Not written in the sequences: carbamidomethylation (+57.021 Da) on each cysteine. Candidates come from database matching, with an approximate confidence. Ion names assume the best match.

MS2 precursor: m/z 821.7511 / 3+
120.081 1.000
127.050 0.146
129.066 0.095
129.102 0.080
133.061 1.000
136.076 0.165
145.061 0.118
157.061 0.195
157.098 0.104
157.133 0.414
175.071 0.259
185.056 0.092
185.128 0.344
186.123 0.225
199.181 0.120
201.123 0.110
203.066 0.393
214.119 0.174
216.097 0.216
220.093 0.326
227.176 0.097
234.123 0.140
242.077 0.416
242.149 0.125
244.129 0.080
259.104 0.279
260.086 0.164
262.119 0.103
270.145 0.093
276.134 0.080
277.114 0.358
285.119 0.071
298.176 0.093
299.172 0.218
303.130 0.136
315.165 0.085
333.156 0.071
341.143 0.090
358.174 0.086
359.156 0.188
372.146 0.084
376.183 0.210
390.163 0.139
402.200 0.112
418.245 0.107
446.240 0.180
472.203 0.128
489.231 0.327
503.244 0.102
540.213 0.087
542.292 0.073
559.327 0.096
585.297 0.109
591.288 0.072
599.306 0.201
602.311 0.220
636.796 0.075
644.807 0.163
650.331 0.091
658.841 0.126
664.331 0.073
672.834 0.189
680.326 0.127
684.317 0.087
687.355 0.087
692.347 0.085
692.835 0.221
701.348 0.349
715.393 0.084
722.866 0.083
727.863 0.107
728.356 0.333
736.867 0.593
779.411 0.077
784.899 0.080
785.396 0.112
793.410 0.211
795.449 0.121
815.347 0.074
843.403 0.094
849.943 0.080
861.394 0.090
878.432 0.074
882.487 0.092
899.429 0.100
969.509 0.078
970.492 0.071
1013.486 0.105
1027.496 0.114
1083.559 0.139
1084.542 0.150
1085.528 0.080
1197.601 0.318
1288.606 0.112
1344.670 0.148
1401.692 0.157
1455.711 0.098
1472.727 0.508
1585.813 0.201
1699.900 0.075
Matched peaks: 133.061 y1, 120.081 immonium F, 736.867 b14^2, 1472.727 b14, 157.133 a2, 203.066 y2-17, 277.114 y3, 701.348 b13^2, 185.128 b2, 728.356 b14-17^2, 220.093 y2, 1197.601 b11, 259.104 y3-18, 175.071 SS internal, 186.123 NV-28 internal, 692.835 b13-17^2, 299.172 b3, 216.097 TN internal, 793.410 b15^2, 376.183 y4, 599.306 b11^2, 1585.813 b15, 157.061 SS-18 internal, 672.834 b12^2, 359.156 y4-17, 446.240 b4, 214.119 NV internal, 260.086 y3-17, 1401.692 b13, 1344.670 b12, 127.050 GS-18 internal, 234.123 NF-28 internal, 1083.559 b10, 390.163 SSTN internal, 303.130 STN internal, 242.149 GAI internal, 795.449 b7, 199.181 IL-28 internal, 145.061 GS internal, 402.200 STNV internal, 785.396 b15-17^2 13C, 201.123 LS internal, 418.245 a4, 727.863 b14-18^2, 157.098 VG internal, 262.119 NF internal, 1455.711 b14-17, 227.176 IL internal, 559.327 b5, 129.066 GA internal, 882.487 b8, 861.394 y9-17, 358.174 y4-18, 315.165 TNV internal, 692.347 b13-18^2, 129.102 VG-28 internal, 784.899 b15-17^2, 244.129 VGS internal, 276.134 FGA internal, 969.509 b9, 664.331 b12-17^2, 333.156 ANF internal, 285.119 STN-18 internal
Potential peptides:
* LANFLVHSSNNFGAILSSTNVGSN - confident, 99%
Bonds covered: 17 of 23
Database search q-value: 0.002
Organism: Homo sapiens
Precursor neutral mass: 2462.231 Da
Specificity: one end was not made by the enzyme
Order not shown by the fragments: L1-A2, V6-H7, L16-N20

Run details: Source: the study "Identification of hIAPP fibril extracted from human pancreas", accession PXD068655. The sample material stems from Homo sapiens. Digestion was done with trypsin. Tandem mass spectra were obtained on Q Exactive by means of HCD fragmentation.